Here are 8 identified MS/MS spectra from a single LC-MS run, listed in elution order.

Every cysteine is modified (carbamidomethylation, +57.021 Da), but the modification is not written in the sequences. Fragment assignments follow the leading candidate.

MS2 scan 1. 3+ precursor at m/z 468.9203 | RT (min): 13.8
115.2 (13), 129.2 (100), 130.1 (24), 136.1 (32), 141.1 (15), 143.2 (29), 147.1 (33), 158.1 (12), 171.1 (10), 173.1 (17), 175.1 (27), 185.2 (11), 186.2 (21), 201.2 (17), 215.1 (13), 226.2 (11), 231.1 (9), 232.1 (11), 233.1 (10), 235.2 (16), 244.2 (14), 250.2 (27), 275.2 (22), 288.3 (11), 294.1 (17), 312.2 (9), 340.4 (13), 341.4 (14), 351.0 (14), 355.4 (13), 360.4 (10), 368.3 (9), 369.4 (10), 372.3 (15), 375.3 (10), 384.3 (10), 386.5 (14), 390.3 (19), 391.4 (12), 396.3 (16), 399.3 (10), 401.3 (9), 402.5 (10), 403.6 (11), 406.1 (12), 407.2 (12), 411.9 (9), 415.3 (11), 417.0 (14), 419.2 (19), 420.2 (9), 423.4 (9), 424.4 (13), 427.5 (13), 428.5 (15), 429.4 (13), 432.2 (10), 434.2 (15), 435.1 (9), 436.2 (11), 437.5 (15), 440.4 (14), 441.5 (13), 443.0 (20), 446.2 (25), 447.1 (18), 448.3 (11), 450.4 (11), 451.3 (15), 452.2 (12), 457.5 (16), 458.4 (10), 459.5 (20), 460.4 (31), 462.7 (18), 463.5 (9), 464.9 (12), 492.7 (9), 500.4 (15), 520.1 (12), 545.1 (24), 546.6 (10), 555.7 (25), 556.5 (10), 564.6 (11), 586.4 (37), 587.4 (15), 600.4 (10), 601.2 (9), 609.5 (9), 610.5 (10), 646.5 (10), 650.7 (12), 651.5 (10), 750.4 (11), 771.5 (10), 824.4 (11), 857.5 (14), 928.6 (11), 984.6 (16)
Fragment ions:
129.2  y1-H2O
586.4  y5
147.1  y1
136.1  imm(Y)
250.2  a2
275.2  y2
443.0  y8²⁺
390.3  y3
500.4  y9²⁺
587.4  y5 M+1
386.5  y7²⁺
406.1  b3
564.6  y10²⁺
771.5  y7
Peptide: NYQDIGKPVDKK
How sure: 99%
Lower-ranked matches: none in contention
Modifications: none | Order not shown by the fragments: N1-Y2, G6-K7, P8-V9

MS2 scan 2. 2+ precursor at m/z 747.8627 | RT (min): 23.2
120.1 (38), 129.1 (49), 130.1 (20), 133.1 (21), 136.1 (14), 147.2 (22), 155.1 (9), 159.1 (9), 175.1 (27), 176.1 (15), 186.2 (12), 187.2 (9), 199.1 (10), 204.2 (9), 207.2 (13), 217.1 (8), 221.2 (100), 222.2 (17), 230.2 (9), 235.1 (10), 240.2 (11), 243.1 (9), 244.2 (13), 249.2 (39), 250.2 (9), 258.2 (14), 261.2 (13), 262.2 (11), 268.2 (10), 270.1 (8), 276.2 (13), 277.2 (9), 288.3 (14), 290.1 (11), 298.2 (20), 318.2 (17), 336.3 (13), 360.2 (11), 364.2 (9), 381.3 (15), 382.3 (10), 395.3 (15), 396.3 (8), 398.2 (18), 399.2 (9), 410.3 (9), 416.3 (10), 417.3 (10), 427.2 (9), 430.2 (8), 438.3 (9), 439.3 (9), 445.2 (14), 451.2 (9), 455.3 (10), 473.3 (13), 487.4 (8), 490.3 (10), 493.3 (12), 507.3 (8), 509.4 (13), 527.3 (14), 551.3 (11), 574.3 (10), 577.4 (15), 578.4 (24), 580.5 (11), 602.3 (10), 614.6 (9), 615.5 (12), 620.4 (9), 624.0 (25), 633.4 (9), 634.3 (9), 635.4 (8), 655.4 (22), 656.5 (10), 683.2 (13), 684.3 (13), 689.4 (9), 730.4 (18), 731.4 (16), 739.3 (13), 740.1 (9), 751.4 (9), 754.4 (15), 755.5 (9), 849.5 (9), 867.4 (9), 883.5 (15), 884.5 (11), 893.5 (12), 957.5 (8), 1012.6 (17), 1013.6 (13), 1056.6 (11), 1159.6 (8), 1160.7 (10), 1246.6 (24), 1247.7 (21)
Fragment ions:
221.2  a2
129.1  y1-H2O
249.2  b2
120.1  imm(F)
624.0  y10²⁺
1246.6  y10
655.4  y5
147.2  y1
1247.7  y10 M+1
398.2  y3
318.2  b3-H2O
1012.6  y8
381.3  y3-NH3
883.5  y7
754.4  y6
527.3  y4
261.2  y2
244.2  y2-NH3
1013.6  y8 M+1
336.3  b3
580.5  y9²⁺
656.5  y5 M+1
455.3  a4
755.5  y6 M+1
1159.6  y9
Peptide: TFSFEEVKEHNK
How sure: 99%
Lower-ranked matches: none in contention
Modifications: none | Order not shown by the fragments: T1-F2

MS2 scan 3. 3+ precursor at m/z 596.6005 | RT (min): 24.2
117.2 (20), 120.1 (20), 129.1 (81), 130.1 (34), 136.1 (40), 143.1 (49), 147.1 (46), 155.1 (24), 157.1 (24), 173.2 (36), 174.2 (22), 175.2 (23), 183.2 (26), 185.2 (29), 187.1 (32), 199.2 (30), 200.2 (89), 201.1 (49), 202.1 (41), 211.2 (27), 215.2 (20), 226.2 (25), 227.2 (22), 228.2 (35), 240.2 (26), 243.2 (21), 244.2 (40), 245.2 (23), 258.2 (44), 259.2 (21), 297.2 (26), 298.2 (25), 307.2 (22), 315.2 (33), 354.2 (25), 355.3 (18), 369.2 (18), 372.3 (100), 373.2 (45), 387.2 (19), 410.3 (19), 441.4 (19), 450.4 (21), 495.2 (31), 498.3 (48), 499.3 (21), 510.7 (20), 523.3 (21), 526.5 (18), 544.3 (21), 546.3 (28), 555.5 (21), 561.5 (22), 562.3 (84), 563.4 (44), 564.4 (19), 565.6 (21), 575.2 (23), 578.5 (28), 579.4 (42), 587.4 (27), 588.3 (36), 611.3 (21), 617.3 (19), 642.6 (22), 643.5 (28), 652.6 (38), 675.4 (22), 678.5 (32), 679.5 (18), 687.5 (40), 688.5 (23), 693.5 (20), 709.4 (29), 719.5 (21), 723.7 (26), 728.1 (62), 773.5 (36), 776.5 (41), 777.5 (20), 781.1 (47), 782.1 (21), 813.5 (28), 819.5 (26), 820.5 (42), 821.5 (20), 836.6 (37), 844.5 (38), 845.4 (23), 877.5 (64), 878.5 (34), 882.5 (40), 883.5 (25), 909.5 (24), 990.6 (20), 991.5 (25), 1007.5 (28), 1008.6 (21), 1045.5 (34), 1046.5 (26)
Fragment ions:
372.3  b7²⁺
200.2  a2
129.1  y1-H2O
781.1  y13²⁺
147.1  y1
136.1  imm(Y)
882.5  y7
652.6  y10²⁺
228.2  b2
1045.5  y8
315.2  a3
678.5  y5
1046.5  y8 M+1
723.7  y12²⁺
883.5  y7 M+1
307.2  y2
523.3  y8²⁺
120.1  imm(F)
679.5  y5 M+1
Peptide: VQDAAEEYGFNKECK
How sure: 99%
Lower-ranked matches: none in contention
Modifications: only the fixed ones | Order not shown by the fragments: V1-Q2, G9-F10, N11-E13

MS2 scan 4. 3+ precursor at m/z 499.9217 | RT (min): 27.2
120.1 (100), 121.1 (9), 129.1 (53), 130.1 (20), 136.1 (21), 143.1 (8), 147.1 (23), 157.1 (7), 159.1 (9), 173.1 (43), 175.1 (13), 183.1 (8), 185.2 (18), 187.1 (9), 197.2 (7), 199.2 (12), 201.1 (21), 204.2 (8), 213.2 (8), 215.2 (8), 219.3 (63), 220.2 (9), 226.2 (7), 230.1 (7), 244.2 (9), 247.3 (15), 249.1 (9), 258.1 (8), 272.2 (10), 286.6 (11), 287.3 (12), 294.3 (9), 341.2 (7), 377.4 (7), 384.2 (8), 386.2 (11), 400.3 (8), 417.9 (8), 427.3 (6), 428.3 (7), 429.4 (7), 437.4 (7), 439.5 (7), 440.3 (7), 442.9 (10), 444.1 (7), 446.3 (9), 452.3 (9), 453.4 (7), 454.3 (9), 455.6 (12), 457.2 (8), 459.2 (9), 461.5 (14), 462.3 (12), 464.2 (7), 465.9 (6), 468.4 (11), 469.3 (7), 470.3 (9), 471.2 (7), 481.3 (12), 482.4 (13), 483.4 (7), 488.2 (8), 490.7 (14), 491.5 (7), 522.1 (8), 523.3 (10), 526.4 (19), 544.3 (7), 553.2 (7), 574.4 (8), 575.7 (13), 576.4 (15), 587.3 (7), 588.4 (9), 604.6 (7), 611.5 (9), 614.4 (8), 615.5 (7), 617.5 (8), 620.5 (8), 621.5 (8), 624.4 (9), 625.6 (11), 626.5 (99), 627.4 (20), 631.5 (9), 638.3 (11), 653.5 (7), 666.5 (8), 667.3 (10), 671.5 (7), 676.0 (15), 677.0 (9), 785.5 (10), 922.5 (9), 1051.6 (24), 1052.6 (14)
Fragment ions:
120.1  imm(F)
626.5  y10²⁺
219.3  a2
129.1  y1-H2O
1051.6  y8
147.1  y1
526.4  y8²⁺
576.4  b5
247.3  b2
676.0  y11²⁺
1052.6  y8 M+1
638.3  y5
454.3  y3
294.3  y2
922.5  y7
429.4  b4-H2O
437.4  y3-NH3
Peptide: FVTVEQRPSCFK
How sure: 99%
Lower-ranked matches: none in contention
Modifications: only the fixed ones | Order not shown by the fragments: T3-V4, Q6-R7, P8-S9

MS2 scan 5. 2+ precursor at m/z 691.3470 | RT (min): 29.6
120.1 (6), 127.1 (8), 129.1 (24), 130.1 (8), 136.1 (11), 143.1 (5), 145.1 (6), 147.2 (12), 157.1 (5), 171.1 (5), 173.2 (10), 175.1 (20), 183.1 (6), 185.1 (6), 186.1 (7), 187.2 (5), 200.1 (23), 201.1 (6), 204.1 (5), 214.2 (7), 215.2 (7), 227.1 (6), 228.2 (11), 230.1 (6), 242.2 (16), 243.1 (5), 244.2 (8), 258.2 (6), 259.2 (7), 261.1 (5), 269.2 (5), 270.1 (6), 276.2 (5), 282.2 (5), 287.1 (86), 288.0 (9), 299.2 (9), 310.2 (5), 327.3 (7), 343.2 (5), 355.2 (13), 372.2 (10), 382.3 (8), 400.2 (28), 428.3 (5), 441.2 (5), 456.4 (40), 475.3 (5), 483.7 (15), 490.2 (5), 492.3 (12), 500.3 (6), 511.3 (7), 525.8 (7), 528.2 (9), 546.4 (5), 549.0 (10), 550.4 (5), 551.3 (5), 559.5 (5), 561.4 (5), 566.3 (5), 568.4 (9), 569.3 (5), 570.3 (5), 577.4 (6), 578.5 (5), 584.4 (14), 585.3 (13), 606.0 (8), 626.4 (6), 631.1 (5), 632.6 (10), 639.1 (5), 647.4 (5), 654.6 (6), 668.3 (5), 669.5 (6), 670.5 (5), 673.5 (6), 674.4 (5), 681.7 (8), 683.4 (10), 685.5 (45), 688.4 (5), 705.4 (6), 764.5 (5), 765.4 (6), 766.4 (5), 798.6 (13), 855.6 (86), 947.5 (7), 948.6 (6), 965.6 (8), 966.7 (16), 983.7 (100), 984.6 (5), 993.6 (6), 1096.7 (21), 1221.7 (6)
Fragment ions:
129.1  y1-H2O
147.2  y1
173.2  a2
372.2  y3-NH3
947.5  y8
577.4  y5
183.1  b2-H2O
705.4  y6
258.2  y2-H2O
270.1  b3-H2O
993.6  b9
490.2  y4
688.4  y6-NH3
276.2  y2
Peptide: VTSM(ox)EIQSTIEK
How sure: 90%
Lower-ranked matches: none in contention
Modifications: oxidation on M4 | Order not shown by the fragments: V1-M4, E5-I6

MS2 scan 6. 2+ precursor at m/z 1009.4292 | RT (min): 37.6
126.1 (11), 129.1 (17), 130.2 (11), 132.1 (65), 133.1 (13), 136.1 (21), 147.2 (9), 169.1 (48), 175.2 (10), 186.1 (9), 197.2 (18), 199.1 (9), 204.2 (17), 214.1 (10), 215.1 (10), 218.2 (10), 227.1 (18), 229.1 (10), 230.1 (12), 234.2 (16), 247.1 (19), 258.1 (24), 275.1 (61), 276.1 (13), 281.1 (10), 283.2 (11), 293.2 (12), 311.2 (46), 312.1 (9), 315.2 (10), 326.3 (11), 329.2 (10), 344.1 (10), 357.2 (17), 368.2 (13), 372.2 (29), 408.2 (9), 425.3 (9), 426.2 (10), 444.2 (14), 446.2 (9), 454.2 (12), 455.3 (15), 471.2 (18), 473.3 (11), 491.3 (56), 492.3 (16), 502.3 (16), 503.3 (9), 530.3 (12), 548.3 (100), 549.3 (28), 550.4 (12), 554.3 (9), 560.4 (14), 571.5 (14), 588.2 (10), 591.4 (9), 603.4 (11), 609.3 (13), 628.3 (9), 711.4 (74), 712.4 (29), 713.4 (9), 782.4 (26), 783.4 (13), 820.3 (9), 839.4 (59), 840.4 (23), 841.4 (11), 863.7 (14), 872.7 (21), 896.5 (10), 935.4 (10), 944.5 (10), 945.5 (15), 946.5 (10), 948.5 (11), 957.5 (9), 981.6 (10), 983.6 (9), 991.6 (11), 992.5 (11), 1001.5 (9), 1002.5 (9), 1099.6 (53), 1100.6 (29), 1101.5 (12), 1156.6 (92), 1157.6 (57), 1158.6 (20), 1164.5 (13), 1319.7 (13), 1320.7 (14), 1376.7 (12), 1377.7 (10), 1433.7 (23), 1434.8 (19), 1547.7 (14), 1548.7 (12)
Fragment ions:
548.3  y5
1156.6  y11
711.4  y6
275.1  b2
839.4  y8
1157.6  y11 M+1
491.3  y4
1099.6  y10
372.2  b3
1100.6  y10 M+1
712.4  y6 M+1
549.3  y5 M+1
782.4  y7
258.1  b2-NH3
840.4  y8 M+1
1433.7  y14
136.1  imm(Y)
247.1  a2
1434.8  y14 M+1
471.2  b4
129.1  y1-H2O
234.2  y2
492.3  y4 M+1
1547.7  y15
1319.7  y12
783.4  y7 M+1
1376.7  y13
454.2  b4-NH3
1548.7  y15 M+1
530.3  y5-H2O
473.3  y4-H2O
344.1  a3
1377.7  y13 M+1
147.2  y1
1002.5  y9
Peptide: NCPVNGGYGPYGAYGPCSK
How sure: 99%
Lower-ranked matches: none in contention
Modifications: only the fixed ones | Order not shown by the fragments: N1-C2, P16-C17

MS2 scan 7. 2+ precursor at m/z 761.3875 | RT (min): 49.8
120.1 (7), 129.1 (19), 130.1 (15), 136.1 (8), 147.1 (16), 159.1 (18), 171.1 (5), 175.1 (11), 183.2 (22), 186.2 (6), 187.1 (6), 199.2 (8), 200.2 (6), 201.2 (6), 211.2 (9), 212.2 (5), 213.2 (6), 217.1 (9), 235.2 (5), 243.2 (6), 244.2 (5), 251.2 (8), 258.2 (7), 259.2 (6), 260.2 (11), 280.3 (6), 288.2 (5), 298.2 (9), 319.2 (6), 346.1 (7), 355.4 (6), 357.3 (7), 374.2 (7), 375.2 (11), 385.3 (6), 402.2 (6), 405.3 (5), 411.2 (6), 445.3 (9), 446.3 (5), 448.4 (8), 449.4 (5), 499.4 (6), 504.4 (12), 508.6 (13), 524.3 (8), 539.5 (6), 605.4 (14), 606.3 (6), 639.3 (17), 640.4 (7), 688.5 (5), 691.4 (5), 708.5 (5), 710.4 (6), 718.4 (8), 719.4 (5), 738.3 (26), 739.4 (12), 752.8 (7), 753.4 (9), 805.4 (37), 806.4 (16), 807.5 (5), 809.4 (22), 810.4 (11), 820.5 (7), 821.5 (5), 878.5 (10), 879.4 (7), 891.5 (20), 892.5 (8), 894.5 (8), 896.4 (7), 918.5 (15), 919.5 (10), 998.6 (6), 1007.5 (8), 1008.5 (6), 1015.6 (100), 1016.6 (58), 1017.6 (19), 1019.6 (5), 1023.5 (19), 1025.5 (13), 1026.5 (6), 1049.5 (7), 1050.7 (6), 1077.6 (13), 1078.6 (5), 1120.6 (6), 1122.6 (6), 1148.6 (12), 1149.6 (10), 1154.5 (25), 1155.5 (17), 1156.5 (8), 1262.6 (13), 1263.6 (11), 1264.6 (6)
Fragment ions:
891.5  b7
129.1  a1 or y1-H2O
159.1  imm(W)
147.1  y1
1262.6  b10
1077.6  b8
1148.6  b9
1263.6  b10 M+1
260.2  y2
1149.6  b9 M+1
445.3  y4
136.1  imm(Y)
892.5  b7 M+1
820.5  b6
374.2  y3
1049.5  a8
357.3  y3-NH3
1120.6  a9
243.2  y2-NH3
1078.6  b8 M+1
691.4  b5
Peptide: RYELEEAWANLK
How sure: 99%
Lower-ranked matches: none in contention
Modifications: none | Order not shown by the fragments: R1-E5

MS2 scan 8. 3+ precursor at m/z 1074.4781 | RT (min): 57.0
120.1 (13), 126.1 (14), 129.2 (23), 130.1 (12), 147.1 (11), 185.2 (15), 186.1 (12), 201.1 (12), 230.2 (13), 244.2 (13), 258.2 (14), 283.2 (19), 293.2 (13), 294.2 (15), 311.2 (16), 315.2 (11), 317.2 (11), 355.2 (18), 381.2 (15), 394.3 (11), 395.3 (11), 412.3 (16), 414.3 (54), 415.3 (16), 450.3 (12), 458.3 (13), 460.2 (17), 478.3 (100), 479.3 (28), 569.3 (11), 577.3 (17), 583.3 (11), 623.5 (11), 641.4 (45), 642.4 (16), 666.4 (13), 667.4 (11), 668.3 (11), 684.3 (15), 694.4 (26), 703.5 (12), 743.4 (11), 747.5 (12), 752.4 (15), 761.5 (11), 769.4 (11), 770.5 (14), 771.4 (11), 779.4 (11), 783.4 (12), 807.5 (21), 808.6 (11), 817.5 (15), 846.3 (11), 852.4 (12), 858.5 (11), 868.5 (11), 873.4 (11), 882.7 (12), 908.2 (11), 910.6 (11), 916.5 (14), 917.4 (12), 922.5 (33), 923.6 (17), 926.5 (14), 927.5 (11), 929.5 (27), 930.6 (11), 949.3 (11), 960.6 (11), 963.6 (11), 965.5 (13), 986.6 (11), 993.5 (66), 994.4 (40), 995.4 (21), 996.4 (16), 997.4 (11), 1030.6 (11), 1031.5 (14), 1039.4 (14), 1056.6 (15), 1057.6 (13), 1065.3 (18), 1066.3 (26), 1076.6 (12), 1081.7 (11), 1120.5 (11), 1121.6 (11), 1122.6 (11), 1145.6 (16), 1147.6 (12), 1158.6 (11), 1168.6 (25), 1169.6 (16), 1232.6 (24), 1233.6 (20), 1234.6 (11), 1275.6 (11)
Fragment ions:
478.3  y4
993.5  b8
641.4  y5
994.4  b8 M+1
922.5  b7
479.3  y4 M+1
694.4  b5
1232.6  y10
129.2  y1-H2O
807.5  b6
1233.6  y10 M+1
923.6  b7 M+1
1145.6  y9
642.4  y5 M+1
817.5  b15²⁺
381.2  y3
752.4  y6-NH3
294.2  y2
916.5  y7
1031.5  y8
120.1  imm(F)
1147.6  b10
1275.6  b11
808.6  b6 M+1
769.4  y6
394.3  b3
Peptide: FVM(ox)YHIDAPGQETGAENLSNDFQYPSM(ox)K
How sure: 99%
Lower-ranked matches: none in contention
Modifications: oxidation on M3 and oxidation on M27 | Order not shown by the fragments: F1-M3, Y4-H5, P9-G10, E12-A15, E16-L18, M27-K28

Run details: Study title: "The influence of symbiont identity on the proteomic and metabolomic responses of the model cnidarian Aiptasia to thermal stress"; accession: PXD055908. Taxon: Exaiptasia diaphana. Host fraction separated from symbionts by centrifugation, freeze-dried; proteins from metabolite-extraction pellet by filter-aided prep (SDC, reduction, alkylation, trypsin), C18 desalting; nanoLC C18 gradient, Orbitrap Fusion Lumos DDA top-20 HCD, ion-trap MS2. Experimental condition: material: host tissue fraction (symbionts removed). The protein sample was treated with trypsin for digestion. Acquisition details: instrument Orbitrap Fusion Lumos, fragmentation HCD. Fragment m/z values are accurate only to about 0.5.